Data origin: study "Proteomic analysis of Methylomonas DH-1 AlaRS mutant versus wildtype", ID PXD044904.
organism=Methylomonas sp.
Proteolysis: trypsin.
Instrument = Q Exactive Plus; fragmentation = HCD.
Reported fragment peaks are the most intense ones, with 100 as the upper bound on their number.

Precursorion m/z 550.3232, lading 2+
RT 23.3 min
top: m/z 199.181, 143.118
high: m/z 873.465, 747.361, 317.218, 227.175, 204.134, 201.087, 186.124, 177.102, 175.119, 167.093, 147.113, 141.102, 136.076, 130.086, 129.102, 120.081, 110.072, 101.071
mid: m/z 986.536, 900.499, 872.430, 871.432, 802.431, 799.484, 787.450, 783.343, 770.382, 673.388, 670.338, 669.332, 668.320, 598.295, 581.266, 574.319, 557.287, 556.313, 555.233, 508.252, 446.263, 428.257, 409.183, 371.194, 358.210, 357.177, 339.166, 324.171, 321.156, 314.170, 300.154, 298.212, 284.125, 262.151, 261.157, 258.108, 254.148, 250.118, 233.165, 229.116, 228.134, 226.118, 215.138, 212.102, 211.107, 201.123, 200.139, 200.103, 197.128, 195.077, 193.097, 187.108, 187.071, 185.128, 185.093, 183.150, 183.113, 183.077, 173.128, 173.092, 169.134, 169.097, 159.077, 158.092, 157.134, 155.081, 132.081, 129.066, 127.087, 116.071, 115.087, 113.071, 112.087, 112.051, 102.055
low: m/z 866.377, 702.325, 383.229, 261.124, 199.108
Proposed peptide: LLAEVQEIK[Carbamidomethyl]
Confidence in the match: tentative, 55%
Other contenders: LLAEVQE[Carbamidomethyl]IK - doubtful, 10%
Neutral mass: 1098.632 Da
Identified fragments (first sequence): 204.134: y1; 317.218: y2; 446.263: y3; 574.319: y4; 673.388: y5; 802.431: y6; 873.465: y7; 227.175: b2; 298.212: b3; 186.124: y1-H2O; 187.108: y1-NH3; 556.313: y4-H2O; 557.287: y4-NH3; 199.181: a2; 300.154: internal AEV; 314.170: internal LAE; 339.166: internal EVQ-H2O; 357.177: internal EVQ; 371.194: internal QEI; 101.071: immonium Q; 102.055: immonium E